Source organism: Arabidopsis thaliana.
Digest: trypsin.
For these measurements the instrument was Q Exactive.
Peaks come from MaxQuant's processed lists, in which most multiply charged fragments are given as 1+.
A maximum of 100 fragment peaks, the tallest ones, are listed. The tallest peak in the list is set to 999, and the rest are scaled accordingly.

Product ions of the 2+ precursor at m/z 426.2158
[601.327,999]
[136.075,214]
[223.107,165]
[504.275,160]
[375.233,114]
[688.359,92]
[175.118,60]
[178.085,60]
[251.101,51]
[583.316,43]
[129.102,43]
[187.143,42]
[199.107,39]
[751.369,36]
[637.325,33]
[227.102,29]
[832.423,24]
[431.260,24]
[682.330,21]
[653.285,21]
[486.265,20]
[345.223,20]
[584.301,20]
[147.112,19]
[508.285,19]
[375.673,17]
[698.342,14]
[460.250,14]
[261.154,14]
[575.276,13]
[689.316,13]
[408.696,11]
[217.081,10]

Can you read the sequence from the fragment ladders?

Neutral mass 850.417 Da (precursor m/z 426.2158, 2+).

y ions: C-terminus first, starting mass water plus a proton (19.018):
y1 175.118: +156.100 = R
y3 375.233: +200.115 = a mass that would fit L/I + S, or T + V
y4 504.275: +129.042 = E
y5 601.327: +97.052 = P
y6 688.359: +87.032 = S
Step from the last y ion to MH+: 163.07 = Y

So far the sequence reads YSPE[200.115]R, with masses in place of the unread parts.

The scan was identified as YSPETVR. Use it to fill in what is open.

Gap 200.115 -> TV (200.116)
Total: 850.418 Da calculated, 850.417 Da from the precursor.

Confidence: 0.99
Matched peaks: 136.075 [Imm-Y] | 175.118 [y1] | 199.107 [internal-PE-CO] | 223.107 [a2] | 227.102 [internal-PE] | 251.101 [b2] | 375.233 [y3] | 486.265 [y4-H2O] | 504.275 [y4] | 583.316 [y5-H2O] | 584.301 [y5-NH3] | 601.327 [y5] | 688.359 [y6]